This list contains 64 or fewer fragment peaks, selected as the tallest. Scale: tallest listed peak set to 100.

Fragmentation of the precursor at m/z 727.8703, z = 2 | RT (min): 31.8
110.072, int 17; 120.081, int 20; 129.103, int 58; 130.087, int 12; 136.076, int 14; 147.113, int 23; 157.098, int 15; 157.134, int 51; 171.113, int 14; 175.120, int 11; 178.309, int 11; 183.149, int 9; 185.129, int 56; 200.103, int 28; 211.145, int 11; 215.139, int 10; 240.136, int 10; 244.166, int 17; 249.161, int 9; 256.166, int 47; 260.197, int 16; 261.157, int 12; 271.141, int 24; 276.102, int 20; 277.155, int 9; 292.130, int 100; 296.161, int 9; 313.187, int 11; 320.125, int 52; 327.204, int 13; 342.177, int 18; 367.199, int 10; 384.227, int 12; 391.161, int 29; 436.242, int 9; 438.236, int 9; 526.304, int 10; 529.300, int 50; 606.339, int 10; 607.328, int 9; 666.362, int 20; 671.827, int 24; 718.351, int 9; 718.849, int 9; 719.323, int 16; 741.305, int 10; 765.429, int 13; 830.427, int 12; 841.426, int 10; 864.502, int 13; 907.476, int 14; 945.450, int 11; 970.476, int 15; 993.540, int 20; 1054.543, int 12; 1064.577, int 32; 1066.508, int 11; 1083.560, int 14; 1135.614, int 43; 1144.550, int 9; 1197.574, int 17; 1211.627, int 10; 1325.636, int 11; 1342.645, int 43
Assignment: D[Carbamidomethyl]FAAEVVHPGDLK [weak]; alternatively [Carbamidomethyl]-DFAAEVVHPGDLK [very weak]
The doubt is over which residue is modified.
Measured neutral mass: 1453.726 Da
Annotation for the leading candidate: 147.113 -> y1 | 260.197 -> y2 | 529.300 -> y5 | 666.362 -> y6 | 765.429 -> y7 | 864.502 -> y8 | 993.540 -> y9 | 1064.577 -> y10 | 1135.614 -> y11 | 320.125 -> b2 | 391.161 -> b3 | 129.103 -> y1-H2O | 130.087 -> y1-NH3 | 292.130 -> a2 | 110.072 -> H immonium | 120.081 -> F immonium

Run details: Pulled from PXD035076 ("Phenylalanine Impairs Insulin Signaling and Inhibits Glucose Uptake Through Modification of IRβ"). This one is from Homo sapiens. The sample: strain: HepG2; material: cells; genotype: ectopic expression of FLAG-tagged insulin receptor; extract: anti-FLAG immunoprecipitation of insulin receptor, on-bead trypsin digest. Digestion enzyme: trypsin. Mass spectrometer Orbitrap Fusion Lumos, fragmentation HCD.